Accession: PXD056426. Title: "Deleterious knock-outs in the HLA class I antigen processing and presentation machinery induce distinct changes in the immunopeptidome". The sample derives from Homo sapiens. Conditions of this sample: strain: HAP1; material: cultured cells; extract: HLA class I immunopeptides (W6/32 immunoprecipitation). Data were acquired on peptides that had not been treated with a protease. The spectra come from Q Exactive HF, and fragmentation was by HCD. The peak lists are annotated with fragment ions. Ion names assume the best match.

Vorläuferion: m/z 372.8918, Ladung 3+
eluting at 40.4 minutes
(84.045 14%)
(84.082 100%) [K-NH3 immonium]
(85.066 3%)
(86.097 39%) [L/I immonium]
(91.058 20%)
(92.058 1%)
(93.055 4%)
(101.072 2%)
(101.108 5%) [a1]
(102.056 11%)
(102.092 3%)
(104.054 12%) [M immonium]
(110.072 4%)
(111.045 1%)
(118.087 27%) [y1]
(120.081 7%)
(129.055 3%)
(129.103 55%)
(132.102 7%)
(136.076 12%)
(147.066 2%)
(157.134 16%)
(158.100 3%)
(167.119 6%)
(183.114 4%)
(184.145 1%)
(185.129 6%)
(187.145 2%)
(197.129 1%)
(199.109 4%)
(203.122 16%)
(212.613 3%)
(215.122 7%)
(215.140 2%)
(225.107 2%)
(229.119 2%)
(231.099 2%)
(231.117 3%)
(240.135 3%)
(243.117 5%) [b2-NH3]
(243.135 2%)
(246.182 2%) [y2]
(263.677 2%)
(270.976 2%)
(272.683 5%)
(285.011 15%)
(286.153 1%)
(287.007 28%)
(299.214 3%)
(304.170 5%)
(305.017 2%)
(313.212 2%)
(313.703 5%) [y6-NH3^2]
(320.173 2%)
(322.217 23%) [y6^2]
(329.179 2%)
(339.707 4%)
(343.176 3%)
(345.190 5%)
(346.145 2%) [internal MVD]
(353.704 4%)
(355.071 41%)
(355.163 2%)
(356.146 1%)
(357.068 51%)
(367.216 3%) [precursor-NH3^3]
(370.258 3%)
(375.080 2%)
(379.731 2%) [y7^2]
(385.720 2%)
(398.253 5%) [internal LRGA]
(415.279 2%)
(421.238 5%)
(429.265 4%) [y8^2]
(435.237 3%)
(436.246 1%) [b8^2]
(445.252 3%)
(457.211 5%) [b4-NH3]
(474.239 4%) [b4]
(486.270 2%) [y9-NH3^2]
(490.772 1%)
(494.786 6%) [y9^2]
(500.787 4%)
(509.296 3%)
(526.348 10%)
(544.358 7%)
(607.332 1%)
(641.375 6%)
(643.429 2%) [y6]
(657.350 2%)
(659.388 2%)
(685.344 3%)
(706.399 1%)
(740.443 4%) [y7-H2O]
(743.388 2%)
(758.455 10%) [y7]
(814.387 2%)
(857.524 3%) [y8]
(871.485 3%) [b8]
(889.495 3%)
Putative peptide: KMVDLRGAKV 99%
Chemical formula: C48H89N15O13S
Share of listed intensity explained: 36%
Cleavages seen: 6 of 9
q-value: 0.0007
Taxon: Homo sapiens
Precursor neutral mass: 1115.654 Da